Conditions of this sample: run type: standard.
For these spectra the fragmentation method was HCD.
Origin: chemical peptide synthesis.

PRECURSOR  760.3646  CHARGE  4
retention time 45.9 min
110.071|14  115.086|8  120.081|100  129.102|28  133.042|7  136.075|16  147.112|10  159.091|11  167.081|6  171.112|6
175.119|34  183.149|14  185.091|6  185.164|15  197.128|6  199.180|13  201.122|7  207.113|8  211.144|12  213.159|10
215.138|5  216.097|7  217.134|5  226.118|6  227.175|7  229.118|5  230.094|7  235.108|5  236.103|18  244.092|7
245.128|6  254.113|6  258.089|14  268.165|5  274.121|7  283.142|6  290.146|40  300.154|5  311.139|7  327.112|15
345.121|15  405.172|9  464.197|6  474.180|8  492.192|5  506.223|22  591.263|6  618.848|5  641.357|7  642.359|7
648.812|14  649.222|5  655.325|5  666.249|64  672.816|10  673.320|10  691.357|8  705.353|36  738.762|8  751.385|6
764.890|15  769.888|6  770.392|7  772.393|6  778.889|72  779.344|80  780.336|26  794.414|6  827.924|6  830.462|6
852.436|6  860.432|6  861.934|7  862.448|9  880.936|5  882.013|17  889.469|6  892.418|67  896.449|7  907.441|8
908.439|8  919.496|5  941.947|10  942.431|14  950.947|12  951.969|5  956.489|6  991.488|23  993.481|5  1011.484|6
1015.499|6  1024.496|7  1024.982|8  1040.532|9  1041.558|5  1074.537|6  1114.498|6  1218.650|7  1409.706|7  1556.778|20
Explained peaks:
- y1, 175.119
- y2, 290.146
- y3, 405.172
- y4, 506.223
- y5, 666.249
- y6, 779.344
- y7, 892.418
- y8, 991.488
- b2, 213.159
- b10++, 648.812
- b11, 1409.706
- b11++, 705.353
- b12, 1556.778
- b12++, 778.889
- b14++, 907.441
- b15++, 950.947
- b16++, 1024.496
- y5-NH3, 649.222
- b12-H2O++, 769.888
- b15-H2O++, 941.947
- b15-NH3++, 942.431
- a2, 185.164
- int. IL-CO, 199.180
- int. SF-CO, 207.113
- int. FP-CO, 217.134
- int. IL, 227.175
- int. PC[Carbamidomethyl]-CO, 230.094
- int. SF, 235.108
- int. FP, 245.128
- int. PC[Carbamidomethyl], 258.089
- int. C[Carbamidomethyl]L, 274.121
- int. PC[Carbamidomethyl]S-H2O, 327.112
- int. PC[Carbamidomethyl]S, 345.121
- int. FPC[Carbamidomethyl]S, 492.192
- int. PC[Carbamidomethyl]SFV, 591.263
- imm. H, 110.071
- imm. F, 120.081
- imm. C(cam), 133.042
- b12-H2O++ 13C, 770.392
Best match: VLKC[Carbamidomethyl]C[Carbamidomethyl]LQHQELFPC[Carbamidomethyl]SFVILC[Carbamidomethyl]TDDR, probability 99%
Mods: carbamidomethylation on C4, carbamidomethylation on C5, carbamidomethylation on C14 and carbamidomethylation on C20
Formula: C131H208N36O39S4
Monoisotopic mass: 3037.4282 Da
Precursor mass error: +0.4 ppm
Explained intensity: 62%
Bond coverage: 14 of 23
Order not shown by the fragments: V1-L2, K3-E10, P13-C14